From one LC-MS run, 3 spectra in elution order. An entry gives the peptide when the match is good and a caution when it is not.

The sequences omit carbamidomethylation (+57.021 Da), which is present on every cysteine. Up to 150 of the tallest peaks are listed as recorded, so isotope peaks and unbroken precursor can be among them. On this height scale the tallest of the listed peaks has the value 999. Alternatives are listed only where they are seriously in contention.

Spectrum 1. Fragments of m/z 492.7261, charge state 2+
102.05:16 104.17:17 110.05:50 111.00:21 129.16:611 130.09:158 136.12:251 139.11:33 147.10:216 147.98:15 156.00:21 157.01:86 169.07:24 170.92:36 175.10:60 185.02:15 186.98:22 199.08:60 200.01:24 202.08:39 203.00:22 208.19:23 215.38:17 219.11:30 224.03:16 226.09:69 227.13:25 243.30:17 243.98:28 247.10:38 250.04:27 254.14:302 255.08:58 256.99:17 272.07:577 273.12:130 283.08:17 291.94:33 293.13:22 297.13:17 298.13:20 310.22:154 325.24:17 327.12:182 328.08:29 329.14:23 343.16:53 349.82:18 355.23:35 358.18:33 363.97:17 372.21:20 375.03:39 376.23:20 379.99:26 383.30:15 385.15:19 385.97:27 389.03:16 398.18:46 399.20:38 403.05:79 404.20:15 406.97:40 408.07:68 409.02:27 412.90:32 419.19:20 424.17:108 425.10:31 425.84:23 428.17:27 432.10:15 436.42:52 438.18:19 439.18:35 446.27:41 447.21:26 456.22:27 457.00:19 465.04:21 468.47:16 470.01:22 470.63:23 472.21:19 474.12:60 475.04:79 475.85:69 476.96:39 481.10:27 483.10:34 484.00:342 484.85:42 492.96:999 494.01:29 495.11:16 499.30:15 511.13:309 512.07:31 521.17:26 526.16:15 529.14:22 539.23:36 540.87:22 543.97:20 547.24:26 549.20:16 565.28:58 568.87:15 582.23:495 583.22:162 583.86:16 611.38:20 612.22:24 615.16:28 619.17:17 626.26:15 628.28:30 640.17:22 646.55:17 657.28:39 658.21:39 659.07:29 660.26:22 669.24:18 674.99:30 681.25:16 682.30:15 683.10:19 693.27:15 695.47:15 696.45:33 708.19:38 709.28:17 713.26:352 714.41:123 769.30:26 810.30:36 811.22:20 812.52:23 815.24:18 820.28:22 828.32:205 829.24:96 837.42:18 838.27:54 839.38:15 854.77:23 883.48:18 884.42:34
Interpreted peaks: 129.16 (a1 or y1-H2O), 272.07 (b2), 582.23 (y5), 713.26 (y6), 484.00 (p-H2O²⁺), 511.13 (y4), 254.14 (b2-H2O), 136.12 (imm. Y), 147.10 (y1), 828.32 (y7), 583.22 (y5 M+1), 310.22 (y2), 714.41 (y6 M+1), 424.17 (y3), 829.24 (y7 M+1), 157.01 (b1), 403.05 (b3), 474.12 (b4), 565.28 (y5-NH3), 838.27 (b7), 658.21 (b6-NH3), 512.07 (y4 M+1), 425.10 (y3 M+1), 820.28 (b7-H2O), 385.15 (b3-H2O), 839.38 (b7 M+1), 404.20 (b3 M+1)
Match: [+27.9949]-KDMASNYK - highly likely
Mods: formylation on the N-terminus
Chemical formula: C41H65N11O15S
Precursor error: -0.6 ppm
Bonds covered: 7 of 7
Taxon: Homo sapiens

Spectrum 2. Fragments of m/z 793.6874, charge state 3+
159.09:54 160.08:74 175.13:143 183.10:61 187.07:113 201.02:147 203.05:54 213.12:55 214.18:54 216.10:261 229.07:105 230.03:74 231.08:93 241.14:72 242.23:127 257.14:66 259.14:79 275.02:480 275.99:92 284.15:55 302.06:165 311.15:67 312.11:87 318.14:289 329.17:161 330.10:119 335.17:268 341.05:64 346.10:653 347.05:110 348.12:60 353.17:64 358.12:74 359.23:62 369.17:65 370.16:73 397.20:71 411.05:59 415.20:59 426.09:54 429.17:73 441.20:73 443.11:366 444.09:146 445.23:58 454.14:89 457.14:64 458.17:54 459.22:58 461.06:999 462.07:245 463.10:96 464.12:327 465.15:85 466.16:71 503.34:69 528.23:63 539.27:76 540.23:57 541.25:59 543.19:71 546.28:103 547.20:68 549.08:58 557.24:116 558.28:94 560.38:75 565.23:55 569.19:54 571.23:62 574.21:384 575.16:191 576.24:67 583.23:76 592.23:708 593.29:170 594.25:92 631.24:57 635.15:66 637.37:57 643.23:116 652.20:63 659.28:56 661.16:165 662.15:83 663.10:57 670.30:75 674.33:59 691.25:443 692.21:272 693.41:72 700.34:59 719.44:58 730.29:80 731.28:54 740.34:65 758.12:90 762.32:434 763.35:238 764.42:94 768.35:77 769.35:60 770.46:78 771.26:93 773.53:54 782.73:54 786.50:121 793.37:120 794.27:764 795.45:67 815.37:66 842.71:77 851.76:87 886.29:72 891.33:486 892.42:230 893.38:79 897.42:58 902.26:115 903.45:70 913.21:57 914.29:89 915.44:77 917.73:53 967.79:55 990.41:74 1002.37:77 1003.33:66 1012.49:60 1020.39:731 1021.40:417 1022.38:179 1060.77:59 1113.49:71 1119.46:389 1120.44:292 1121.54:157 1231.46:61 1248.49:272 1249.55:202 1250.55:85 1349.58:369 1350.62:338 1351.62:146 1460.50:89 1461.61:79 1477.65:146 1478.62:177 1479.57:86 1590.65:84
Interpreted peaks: 461.06 (b4), 1020.39 (y8), 592.23 (y4), 346.10 (b3), 891.33 (y7), 275.02 (b2), 691.25 (y5), 762.32 (y6), 1021.40 (y8 M+1), 1119.46 (y9), 574.21 (b5), 1349.58 (y11), 443.11 (b4-H2O), 1350.62 (y11 M+1), 464.12 (y3), 1120.44 (y9 M+1), 318.14 (a3 or y2-NH3), 1248.49 (y10), 335.17 (y2), 462.07 (b4 M+1), 763.35 (y6 M+1), 892.42 (y7 M+1), 1249.55 (y10 M+1), 593.29 (y4 M+1), 661.16 (b6), 444.09 (b4-H2O M+1), 1477.65 (y12), 175.13 (y1), 643.23 (b6-H2O), 902.26 (b8), 771.26 (b7-H2O), 465.15 (y3 M+1), 1590.65 (y13), 662.15 (b6 M+1), 160.08 (b1), 1113.49 (b10-H2O)
Match: [+27.9949]-MDADLSQLQTEVEEAVQECR - highly likely
Mods: formylation on the N-terminus
Chemical formula: C95H155N27O40S2
Precursor error: +1.6 ppm
Bonds covered: 19 of 19
Taxon: Homo sapiens

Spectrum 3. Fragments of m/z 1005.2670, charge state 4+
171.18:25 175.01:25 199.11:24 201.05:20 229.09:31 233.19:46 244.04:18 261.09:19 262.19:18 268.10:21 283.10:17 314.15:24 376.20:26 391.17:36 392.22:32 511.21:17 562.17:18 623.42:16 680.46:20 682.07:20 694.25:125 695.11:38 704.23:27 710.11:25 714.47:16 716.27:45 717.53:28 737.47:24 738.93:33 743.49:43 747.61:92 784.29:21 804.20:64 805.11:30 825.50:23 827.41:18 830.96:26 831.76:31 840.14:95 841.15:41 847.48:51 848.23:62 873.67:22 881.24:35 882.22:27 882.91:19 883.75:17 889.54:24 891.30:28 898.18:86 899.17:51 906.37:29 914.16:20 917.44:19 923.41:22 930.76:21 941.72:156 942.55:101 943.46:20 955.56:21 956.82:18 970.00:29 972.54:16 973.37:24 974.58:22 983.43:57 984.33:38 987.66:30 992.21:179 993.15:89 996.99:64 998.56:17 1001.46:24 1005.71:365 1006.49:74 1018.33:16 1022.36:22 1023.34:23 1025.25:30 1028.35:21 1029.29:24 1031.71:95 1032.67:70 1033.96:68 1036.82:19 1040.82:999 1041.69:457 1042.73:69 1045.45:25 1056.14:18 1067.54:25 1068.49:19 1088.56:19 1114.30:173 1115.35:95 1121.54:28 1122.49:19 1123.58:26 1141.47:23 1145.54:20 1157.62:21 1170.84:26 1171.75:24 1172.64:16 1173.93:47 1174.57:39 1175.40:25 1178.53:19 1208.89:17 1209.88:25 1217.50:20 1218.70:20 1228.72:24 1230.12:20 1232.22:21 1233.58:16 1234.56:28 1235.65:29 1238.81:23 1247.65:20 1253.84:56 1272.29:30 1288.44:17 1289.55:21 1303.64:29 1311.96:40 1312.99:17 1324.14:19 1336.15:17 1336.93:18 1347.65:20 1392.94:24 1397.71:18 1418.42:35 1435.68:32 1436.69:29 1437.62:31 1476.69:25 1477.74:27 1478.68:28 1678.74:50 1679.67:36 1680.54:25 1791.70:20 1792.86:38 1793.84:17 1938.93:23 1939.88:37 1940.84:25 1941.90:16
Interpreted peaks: 1040.82 (y18²⁺), 992.21 (y17²⁺), 1114.30 (y19²⁺), 941.72 (y16²⁺), 694.25 (y18³⁺), 1031.71 (y18-H2O²⁺), 840.14 (b14²⁺), 747.61 (y12²⁺), 898.18 (y15²⁺), 1678.74 (b14), 233.19 (a2), 716.27 (y6), 1679.67 (b14 M+1), 1234.56 (b10), 1121.54 (b9), 1477.74 (b12 M+1), 376.20 (b3), 1170.84 (y20²⁺), 1476.69 (b12), 175.01 (y1), 1392.94 (y24²⁺), 1938.93 (b16), 1122.49 (b9 M+1)
Match: LFDQFFGEHLLESDLFPTSTSLSPFYLR[+14.0157]PPSFLR - more likely than not

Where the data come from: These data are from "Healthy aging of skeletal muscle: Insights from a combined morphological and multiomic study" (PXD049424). Sample origin: Homo sapiens. Sample conditions: material: skeletal muscle biopsy; clinical group: healthy (no neuromuscular disorder); extract: whole tissue protein lysate, tryptic digest. Enzyme used for proteolysis: trypsin. Tandem mass spectra were obtained on Orbitrap Fusion Lumos by means of HCD fragmentation. Expect fragment mass errors of up to 0.5 m/z.